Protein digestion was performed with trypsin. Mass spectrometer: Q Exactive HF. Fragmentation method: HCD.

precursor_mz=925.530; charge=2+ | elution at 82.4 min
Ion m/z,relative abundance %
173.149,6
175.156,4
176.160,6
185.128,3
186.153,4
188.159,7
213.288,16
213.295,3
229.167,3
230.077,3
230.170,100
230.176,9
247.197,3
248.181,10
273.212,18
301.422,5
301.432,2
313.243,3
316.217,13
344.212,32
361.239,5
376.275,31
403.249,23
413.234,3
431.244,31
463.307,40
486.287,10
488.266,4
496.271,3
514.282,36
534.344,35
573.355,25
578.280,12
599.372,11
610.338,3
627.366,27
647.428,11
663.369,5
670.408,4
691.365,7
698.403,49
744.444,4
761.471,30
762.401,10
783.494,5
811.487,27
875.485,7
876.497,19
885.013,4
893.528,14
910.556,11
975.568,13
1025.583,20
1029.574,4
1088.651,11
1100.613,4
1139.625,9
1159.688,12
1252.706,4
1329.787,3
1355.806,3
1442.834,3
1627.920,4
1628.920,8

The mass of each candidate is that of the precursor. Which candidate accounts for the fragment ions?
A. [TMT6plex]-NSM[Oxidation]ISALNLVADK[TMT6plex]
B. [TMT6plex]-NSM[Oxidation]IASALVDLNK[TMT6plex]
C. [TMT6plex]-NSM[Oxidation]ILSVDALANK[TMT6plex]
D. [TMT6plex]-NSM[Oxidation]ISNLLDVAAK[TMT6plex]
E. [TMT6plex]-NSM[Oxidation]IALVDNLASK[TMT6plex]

[TMT6plex]-NSM[Oxidation]IALVDNLASK[TMT6plex], labeled E. For the b and y ions, the match counts are 6 for A, 8 for B, 6 for C, 6 for D and 15 for E.

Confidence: very strong, 99%
What each peak is: 185.128 is IA internal; 230.077 is DN internal; 230.170 is intact tag; 316.217 is a1; 344.212 is b1; 376.275 is y1; 403.249 is a2; 413.234 is b2-H2O; 431.244 is b2; 463.307 is y2; 514.282 is b3-CH4SO; 534.344 is y3; 578.280 is b3; 627.366 is b4-CH4SO; 647.428 is y4; 663.369 is a4; 691.365 is b4; 698.403 is b5-CH4SO; 744.444 is y5-NH3; 761.471 is y5; 762.401 is b5; 811.487 is b6-CH4SO; 875.485 is b6; 876.497 is y6; 893.528 is parent-CH4SO^2+; 910.556 is b7-CH4SO; 975.568 is y7; 1025.583 is b8-CH4SO; 1088.651 is y8; 1139.625 is b9-CH4SO; 1159.688 is y9; 1252.706 is b10-CH4SO; 1355.806 is y11-CH4SO; 1442.834 is y12-CH4SO